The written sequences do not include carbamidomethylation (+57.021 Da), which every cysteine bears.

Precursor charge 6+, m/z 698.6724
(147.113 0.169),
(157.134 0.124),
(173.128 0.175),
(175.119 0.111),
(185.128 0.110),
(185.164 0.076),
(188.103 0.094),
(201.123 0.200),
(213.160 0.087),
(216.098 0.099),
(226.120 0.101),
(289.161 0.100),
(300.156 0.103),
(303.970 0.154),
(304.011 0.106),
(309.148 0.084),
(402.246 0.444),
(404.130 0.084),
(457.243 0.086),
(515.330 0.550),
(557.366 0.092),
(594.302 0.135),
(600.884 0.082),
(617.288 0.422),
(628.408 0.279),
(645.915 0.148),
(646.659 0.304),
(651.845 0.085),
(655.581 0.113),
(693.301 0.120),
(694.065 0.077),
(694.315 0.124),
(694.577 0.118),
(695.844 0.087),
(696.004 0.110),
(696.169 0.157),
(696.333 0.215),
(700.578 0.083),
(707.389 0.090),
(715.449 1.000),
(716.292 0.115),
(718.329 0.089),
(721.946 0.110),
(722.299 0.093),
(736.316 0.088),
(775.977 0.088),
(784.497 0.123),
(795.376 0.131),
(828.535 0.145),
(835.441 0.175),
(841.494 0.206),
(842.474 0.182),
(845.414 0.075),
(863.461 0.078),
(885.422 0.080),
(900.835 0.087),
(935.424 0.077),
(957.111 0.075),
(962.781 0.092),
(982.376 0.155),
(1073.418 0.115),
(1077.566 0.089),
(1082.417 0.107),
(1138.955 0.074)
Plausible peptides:
- NTVHDQEHIMEHLEGVINKPEAEM[Oxidation]SPQELQLHYFK 85%
- other 15%
Mods: oxidation on M24 | Elemental formula: C183H280N50O59S2 | Monoisotopic mass: 4185.9888 Da | Error: +0.5 ppm | Share of listed intensity explained: 13% | Cleavages seen: 10 of 34 | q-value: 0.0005 | Precursor neutral mass: 4185.991 Da
Peak identities: y6 835.44; y1 147.11; y4 594.30; b2 216.10; a2 188.10; y5 707.39; y8 1077.57; b12^2 736.32; precursor-NH3^6 695.84; y3 457.24; y10^2 651.85; b16^2 935.42

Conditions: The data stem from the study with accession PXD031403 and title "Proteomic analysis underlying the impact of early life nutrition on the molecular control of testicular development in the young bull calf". The sample originates from Bos taurus. The sample: material: testes parenchyma. Enzymatic digestion was performed using trypsin. Acquisition details: instrument Q Exactive, fragmentation HCD.